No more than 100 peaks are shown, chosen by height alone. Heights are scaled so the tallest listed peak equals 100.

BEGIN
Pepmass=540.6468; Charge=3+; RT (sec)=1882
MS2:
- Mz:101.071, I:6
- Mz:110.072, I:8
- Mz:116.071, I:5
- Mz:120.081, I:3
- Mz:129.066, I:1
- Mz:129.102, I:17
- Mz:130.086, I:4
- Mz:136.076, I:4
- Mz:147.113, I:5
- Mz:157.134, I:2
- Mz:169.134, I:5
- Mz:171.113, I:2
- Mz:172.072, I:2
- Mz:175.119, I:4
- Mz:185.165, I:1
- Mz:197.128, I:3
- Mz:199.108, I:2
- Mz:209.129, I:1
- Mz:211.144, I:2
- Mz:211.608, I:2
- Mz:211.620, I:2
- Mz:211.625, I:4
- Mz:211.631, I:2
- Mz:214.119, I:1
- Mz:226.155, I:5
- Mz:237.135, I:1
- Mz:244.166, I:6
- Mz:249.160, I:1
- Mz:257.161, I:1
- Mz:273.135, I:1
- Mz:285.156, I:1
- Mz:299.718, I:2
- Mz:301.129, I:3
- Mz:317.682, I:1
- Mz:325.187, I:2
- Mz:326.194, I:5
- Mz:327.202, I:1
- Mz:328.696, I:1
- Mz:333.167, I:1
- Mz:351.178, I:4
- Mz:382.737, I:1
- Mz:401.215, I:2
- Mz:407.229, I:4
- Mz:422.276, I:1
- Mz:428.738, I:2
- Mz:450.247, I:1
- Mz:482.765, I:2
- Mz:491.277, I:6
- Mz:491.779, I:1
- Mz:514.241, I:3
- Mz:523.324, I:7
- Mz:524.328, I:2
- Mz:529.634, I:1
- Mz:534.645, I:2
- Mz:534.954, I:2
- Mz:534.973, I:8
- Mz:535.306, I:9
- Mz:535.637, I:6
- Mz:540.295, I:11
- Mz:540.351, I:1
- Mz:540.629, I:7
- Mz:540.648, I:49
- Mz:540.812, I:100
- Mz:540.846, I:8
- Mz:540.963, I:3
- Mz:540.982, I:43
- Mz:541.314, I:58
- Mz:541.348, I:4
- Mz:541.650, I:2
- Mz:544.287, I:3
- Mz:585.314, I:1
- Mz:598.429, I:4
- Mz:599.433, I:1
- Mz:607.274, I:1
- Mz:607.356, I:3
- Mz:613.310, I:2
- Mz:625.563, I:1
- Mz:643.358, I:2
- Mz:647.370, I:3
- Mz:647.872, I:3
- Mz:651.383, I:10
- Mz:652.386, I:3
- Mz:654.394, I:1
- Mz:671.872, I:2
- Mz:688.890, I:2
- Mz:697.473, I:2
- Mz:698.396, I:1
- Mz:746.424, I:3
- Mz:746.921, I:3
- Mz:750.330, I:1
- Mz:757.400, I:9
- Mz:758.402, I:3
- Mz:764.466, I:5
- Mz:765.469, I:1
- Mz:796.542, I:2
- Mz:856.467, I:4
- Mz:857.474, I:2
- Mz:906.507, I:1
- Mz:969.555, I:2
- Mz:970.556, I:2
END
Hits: {"KPTPVQIVNVHYPK": "near certain"}
Monoisotopic mass: 1618.9195 Da; Share of listed intensity explained: 44%; Bond coverage: 12 of 13; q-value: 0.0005; Protein: Holliday junction resolvase RecU (recU, P39792); Measured neutral mass: 1618.919 Da
Annotation: {"147.113": "y1", "244.166": "y2", "407.229": "y3", "544.287": "y4", "643.358": "y5", "757.400": "y6", "856.467": "y7", "428.738": "y7++", "969.555": "y8", "647.370": "y11++", "746.424": "y13++", "226.155": "b2", "327.202": "b3", "523.324": "b5", "651.383": "b6", "326.194": "b6++", "764.466": "b7", "382.737": "b7++", "607.356": "b11++", "688.890": "b12++", "129.102": "y1-H2O", "130.086": "y1-NH3", "209.129": "b2-NH3", "317.682": "b6-NH3++", "534.645": "precursor-H2O+++", "534.973": "precursor-NH3+++", "540.648": "precursor+++", "169.134": "int. PV-CO", "171.113": "int. PT-CO", "197.128": "int. PV", "199.108": "int. PT", "214.119": "int. VN", "237.135": "int. VH", "273.135": "int. HY-CO", "301.129": "int. HY", "325.187": "int. PVQ", "351.178": "int. NVH", "450.247": "int. VNVH", "514.241": "int. NVHY", "101.071": "Q immonium", "110.072": "H immonium", "136.076": "Y immonium", "524.328": "b5 isotope", "535.306": "precursor-NH3+++ isotope", "535.637": "precursor-NH3+++ 2nd isotope", "647.872": "y11++ isotope", "652.386": "b6 isotope", "746.921": "y13++ isotope", "758.402": "y6 isotope", "765.469": "b7 isotope", "857.474": "y7 isotope", "970.556": "y8 isotope"}

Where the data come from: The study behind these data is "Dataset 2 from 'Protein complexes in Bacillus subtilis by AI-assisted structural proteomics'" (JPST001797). The sample originates from Bacillus subtilis subsp. subtilis str. 168. Experimental condition: strain: 168; material: cell debris (insoluble fraction); treatment: in-cell crosslinking with DSSO; fraction: SCX 14. Peptides were generated by digestion with trypsin. Spectra from Q Exactive HF.